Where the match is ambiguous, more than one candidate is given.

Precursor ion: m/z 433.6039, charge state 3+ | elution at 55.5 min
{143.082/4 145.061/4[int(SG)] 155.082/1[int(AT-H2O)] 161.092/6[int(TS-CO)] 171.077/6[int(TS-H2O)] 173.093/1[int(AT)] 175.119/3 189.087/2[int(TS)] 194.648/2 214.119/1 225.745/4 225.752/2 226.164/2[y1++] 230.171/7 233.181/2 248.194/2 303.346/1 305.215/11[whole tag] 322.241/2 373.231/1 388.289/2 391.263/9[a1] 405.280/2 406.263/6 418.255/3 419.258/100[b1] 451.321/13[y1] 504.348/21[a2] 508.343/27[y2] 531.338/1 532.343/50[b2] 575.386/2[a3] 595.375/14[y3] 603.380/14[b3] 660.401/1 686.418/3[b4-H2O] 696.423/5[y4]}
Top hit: [TMTpro]-NIATSGK[TMTpro]
Reliability: 99%
Modifications: a TMTpro tag on the N-terminus and a TMTpro tag on K7 | Calculated mass: 1297.7851 Da | Explained intensity: 86% | Backbone bonds with an ion: 6 of 6 | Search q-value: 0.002 | Neutral mass: 1297.790 Da | Order not fixed by the main ion series: none

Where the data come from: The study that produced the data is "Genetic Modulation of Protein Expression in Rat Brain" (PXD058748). The sample material stems from Rattus norvegicus. Digestion enzyme: trypsin. Mass spectrometer Orbitrap Fusion, fragmentation HCD.